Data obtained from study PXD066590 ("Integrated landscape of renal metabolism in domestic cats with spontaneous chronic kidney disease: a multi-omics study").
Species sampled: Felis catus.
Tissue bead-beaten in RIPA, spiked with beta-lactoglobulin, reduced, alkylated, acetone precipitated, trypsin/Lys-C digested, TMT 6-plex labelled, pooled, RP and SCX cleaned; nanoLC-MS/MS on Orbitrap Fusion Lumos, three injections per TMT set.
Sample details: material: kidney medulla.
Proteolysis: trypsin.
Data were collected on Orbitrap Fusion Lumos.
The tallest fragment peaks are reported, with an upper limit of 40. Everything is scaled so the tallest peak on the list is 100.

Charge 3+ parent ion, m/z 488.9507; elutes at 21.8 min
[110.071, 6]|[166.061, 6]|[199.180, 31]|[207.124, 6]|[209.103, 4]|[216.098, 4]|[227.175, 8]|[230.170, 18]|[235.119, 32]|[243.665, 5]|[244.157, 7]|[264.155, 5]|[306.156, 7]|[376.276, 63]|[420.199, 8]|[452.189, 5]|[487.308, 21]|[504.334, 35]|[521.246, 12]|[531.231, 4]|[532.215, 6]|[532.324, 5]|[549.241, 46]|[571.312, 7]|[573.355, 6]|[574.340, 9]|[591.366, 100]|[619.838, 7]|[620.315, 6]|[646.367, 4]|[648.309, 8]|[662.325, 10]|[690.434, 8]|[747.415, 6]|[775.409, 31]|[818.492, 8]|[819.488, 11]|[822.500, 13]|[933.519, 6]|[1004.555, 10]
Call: LLPHANEVSQK(tmt) (99%)
Matched intensity: 85% | Bonds covered: 9 of 10 | From protein: Apolipoprotein A-IV (APOA4, M3W955) | Position in protein: 113-123 | Neutral mass: 1463.830 Da | Order taken from the database: none
Fragment assignments: y(1) = 376.276, y(2) = 504.334, y(3) = 591.366, y(4) = 690.434, y(6) = 933.519, y(7) = 1004.555, y(8)^2 = 571.312, y(9)^2 = 619.838, b(2) = 227.175, b(5) = 532.324, b(6) = 646.367, b(7) = 775.409, y(2)-NH3 = 487.308, y(2)-NH3^2 = 244.157, y(3)-H2O = 573.355, y(3)-NH3 = 574.340, a(2) = 199.180, a(7) = 747.415, internal PH-CO = 207.124, internal HA = 209.103, internal SQ = 216.098, internal PH = 235.119, internal PHA = 306.156, internal PHAN = 420.199, internal HANE = 452.189, internal PHANE = 549.241, internal PHANEV = 648.309, imm. H = 110.071, cleaved tag = 230.170